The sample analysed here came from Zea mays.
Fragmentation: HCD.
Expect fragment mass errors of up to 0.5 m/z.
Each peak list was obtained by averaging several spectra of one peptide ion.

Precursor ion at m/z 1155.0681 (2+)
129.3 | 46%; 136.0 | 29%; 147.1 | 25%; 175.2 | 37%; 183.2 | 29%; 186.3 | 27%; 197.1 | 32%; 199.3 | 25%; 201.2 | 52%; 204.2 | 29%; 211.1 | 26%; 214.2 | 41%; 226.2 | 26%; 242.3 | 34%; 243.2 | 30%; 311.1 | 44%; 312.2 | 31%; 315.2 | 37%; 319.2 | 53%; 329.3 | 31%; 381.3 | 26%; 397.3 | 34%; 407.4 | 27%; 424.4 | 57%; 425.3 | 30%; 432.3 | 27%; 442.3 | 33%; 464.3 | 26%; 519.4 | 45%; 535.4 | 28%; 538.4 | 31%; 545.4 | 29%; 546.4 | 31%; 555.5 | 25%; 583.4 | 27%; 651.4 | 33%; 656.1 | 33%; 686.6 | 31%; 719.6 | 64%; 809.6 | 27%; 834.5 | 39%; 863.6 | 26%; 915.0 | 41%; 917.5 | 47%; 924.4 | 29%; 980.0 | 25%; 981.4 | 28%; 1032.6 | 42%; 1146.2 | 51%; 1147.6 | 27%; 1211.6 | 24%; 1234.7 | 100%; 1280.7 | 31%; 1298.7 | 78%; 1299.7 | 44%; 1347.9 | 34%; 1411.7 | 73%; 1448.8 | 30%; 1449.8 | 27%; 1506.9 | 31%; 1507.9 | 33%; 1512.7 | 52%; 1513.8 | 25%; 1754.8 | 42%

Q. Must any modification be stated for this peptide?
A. Yes, list oxidation on M13.

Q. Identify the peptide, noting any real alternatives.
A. {"QISLINQTISDDM(+15.99)DSLSLSGR": "very high, 99%"}

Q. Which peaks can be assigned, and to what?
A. 175.2 [y1], 214.2 [a2], 242.3 [b2], 311.1 [b3-18], 319.2 [y3], 329.3 [b3], 424.4 [b4-18], 432.3 [y4], 442.3 [b4], 519.4 [y5], 538.4 [b5-17], 555.5 [b5], 651.4 [b6-18], 719.6 [y7], 834.5 [y8], 981.4 [y9], 1146.2 [parent-18(2+)], 1211.6 [y11], 1298.7 [y12], 1299.7 [y12+i], 1411.7 [y13], 1512.7 [y14], 1513.8 [y14+i], 1754.8 [y16]

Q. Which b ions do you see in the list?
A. b2, b3, b4 and b5.

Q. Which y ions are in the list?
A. y1, y3, y4, y5, y7, y8, y9, y11, y12, y13, y14 and y16.

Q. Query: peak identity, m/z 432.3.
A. m/z 432.3: y4, the last 4 residues (LSGR), charge 1+.